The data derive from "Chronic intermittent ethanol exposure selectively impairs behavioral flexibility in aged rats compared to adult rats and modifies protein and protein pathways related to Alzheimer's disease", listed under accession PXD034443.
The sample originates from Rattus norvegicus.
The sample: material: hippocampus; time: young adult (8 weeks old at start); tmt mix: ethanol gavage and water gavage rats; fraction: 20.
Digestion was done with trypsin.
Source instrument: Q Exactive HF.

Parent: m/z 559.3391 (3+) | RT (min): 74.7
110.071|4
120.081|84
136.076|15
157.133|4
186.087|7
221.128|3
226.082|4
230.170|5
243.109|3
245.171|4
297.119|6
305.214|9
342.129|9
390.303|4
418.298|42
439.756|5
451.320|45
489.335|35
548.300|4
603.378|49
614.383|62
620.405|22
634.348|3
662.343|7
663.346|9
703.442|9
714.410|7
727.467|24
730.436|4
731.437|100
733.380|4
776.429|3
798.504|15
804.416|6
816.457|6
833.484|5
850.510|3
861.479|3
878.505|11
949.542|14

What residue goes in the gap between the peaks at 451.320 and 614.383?
Here the gap is 163.063, a match for tyrosine (Y) with its residue mass of 163.063.

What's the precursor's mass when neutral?
1674.995 Da, which is the difference m/z − 1.00728 multiplied by 3.

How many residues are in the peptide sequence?
9 amino acid residues.

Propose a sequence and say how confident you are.
1. [+304.2071]-LANQFALYK[+304.2071] | very high

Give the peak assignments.
731.437	b4
120.081	imm F
614.383	y2
603.378	b3
451.320	y1
418.298	b1
489.335	b2
727.467	y3
136.076	imm Y
798.504	y4
949.542	b6
878.505	b5
305.214	intact tag
703.442	a4
186.087	int(AN)
714.410	b4-NH3
390.303	a1
861.479	b5-NH3
850.510	a5
243.109	int(NQ)

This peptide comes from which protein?
Leucine-rich PPR motif-containing protein, mitochondrial (Lrpprc, Q5SGE0), residues 1242 to 1250.